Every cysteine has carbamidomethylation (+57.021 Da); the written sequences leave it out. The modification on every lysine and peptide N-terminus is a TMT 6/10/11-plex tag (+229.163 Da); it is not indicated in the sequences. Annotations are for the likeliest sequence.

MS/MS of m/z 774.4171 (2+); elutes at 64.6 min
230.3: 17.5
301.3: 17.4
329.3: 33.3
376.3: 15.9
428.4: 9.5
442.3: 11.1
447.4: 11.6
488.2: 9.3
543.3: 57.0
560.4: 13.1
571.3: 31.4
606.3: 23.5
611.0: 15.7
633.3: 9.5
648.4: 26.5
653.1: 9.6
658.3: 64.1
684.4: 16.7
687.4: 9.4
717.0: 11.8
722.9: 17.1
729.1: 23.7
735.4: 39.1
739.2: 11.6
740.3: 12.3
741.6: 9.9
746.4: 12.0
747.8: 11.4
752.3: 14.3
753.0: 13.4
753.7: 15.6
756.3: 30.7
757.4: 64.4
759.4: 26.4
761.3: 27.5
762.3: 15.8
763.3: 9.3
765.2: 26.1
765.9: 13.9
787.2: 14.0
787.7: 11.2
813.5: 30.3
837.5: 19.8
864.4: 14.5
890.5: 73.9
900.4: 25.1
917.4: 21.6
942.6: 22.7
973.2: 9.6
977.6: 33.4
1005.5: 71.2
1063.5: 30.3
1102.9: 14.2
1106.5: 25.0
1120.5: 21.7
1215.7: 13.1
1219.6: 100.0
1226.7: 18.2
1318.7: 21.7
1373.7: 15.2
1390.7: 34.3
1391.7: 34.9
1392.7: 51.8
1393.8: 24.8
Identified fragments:
* 606.3 = y5+
* 735.4 = y6+ +E
* 864.4 = y7+ +E
* 977.6 = y8+ +L
* 1106.5 = y9+ +E
* 1219.6 = y10+ +L
* 329.3 = b1+ +V
* 442.3 = b2+ +L
* 571.3 = b3+ +E
* 684.4 = b4+ +L
* 813.5 = b5+ +E
* 942.6 = b6+ +E
* 1215.7 = b8+ +CL
* 1373.7 = b10+ +GT
* 428.4 = y4-H2O+
* 301.3 = a1+
* 543.3 = a3+
Suggested sequence: VLELEECLGTR (99%)
Modifications: only the fixed ones | Theoretical neutral mass: 1546.8228 Da | Precursor error: -2.0 ppm

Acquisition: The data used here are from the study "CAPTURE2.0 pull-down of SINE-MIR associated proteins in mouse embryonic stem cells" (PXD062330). In terms of species, the sample is from Mus musculus. Sample details: strain: embryonic stem cells; material: cells; extract: CAPTURE2.0 biotin pull-down (biotinylated dCas9 with MIR-targeting sgRNAs). Protein cleavage by trypsin. MS instrument: Orbitrap Eclipse | fragmentation: CID. The fragment scans are low resolution (about ±0.5 m/z).